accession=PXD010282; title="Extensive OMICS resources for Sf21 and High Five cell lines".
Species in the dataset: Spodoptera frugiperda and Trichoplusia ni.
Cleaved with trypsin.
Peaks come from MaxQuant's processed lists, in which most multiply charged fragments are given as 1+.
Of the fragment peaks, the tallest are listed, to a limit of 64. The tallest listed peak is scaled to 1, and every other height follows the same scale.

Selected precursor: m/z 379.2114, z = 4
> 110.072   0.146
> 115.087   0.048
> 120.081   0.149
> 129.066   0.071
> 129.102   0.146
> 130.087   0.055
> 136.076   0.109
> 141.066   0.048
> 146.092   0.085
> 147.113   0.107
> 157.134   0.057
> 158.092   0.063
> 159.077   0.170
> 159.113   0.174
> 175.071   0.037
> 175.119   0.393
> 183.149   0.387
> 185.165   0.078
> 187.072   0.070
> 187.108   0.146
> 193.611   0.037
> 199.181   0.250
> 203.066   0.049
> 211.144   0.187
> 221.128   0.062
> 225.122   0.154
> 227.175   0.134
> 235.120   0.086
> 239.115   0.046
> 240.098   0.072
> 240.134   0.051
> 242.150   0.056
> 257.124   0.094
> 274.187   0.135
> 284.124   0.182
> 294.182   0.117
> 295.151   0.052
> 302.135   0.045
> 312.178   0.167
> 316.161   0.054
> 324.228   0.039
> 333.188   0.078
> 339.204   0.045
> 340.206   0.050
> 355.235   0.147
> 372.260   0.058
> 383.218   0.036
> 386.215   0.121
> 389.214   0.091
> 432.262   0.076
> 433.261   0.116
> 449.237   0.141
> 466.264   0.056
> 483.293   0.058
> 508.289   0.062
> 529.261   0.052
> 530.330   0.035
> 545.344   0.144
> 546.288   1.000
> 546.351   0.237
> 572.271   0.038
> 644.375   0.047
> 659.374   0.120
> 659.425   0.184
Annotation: 110.072 immonium H; 158.092 y(1)-NH3; 175.119 y(1); 199.181 a(2); 225.122 y(3)(2+); 227.175 b(2); 284.124 int. DSV-H2O; 295.151 y(2)-NH3; 302.135 int. DSV; 312.178 y(2); 355.235 b(3); 449.237 y(3); 466.264 b(4)-NH3; 483.293 b(4); 529.261 y(4)-NH3; 546.288 y(4); 659.374 y(5)
Top hit: LLQQADSVLPHHR
Estimated confidence: 0.99
Also possible: none
Elemental formula: C66H108N22O19 | Calculated mass: 1512.8161 Da | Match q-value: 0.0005 | Measured neutral mass: 1512.816 Da | Residues whose order the peaks leave open: A5-V8